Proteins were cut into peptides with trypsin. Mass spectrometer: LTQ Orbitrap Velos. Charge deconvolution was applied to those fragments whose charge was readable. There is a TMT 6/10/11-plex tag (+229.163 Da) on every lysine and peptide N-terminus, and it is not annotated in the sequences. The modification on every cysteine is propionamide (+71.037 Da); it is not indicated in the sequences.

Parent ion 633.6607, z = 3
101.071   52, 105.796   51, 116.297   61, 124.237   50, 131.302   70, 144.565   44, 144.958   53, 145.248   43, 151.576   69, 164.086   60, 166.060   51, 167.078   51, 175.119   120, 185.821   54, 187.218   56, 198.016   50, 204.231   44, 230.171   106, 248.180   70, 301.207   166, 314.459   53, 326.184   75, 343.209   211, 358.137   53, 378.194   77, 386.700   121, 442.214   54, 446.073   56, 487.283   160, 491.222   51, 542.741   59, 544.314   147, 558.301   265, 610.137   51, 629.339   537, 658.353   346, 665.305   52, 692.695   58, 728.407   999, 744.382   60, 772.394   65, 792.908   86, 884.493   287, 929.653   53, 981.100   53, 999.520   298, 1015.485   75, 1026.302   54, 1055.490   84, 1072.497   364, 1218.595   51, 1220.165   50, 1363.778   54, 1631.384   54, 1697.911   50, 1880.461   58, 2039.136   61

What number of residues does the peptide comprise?
16 residues.

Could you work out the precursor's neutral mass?
Multiplying (m/z − 1.00728) by 3 gives a neutral mass of 1897.960 Da.

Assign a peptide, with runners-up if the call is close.
AWGNNQDGVVASQPAR (almost certain, 99%)

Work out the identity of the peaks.
101.071 -> Imm-Q, 175.119 -> y1, 230.171 -> tag ion, 301.207 -> b1, 326.184 -> y3-NH3, 343.209 -> y3, 358.137 -> internal-NQD, 487.283 -> b2, 544.314 -> b3, 558.301 -> y5, 629.339 -> y6, 658.353 -> b4, 728.407 -> y7, 772.394 -> b5, 884.493 -> y9, 999.520 -> y10, 1015.485 -> b7, 1055.490 -> b8-NH3, 1072.497 -> b8

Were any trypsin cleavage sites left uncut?
No, none.

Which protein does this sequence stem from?
Synaptosomal-associated protein 25 (Snap25, P60879), residues 104 to 119.

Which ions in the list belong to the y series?
y1, y3, y5, y6, y7, y9 and y10.

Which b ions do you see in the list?
b1, b2, b3, b4, b5, b7 and b8.